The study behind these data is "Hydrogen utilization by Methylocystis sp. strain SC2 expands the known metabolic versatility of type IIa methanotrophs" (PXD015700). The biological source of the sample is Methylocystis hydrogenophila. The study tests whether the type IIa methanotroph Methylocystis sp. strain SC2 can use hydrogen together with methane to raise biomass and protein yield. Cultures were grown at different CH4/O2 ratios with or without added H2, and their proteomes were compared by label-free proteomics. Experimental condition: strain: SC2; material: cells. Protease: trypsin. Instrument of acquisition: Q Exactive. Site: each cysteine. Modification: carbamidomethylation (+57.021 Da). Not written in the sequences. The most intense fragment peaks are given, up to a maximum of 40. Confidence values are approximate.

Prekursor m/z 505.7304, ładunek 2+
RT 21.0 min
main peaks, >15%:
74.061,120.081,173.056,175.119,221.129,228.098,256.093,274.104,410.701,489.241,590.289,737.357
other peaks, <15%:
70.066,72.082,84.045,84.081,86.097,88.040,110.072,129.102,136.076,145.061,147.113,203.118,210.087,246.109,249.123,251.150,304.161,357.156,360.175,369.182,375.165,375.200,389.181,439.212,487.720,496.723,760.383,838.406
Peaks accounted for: 74.06: immonium T, 84.05: immonium E-H2O, 88.04: a1, 120.08: immonium F, 145.06: a2, 173.06: b2, 175.12: y1, 221.13: internal-TF-CO, 246.11: a3, 249.12: internal-TF, 256.09: b3-H2O, 274.10: b3, 304.16: y2, 360.18: y6-H2O 2+, 369.18: y6 2+, 375.20: y3, 410.70: y7-H2O 2+, 439.21: y8-H2O 2+, 489.24: y4, 496.72: precursor-H2O 2+, 590.29: y5, 737.36: y6, 838.41: y7
Call: DGTFTNAER
How sure: 99%
Mods: none; Chemical formula: C41H63N13O17; Cleavages seen: 7 of 8; Residues the ladder does not order: D1-G2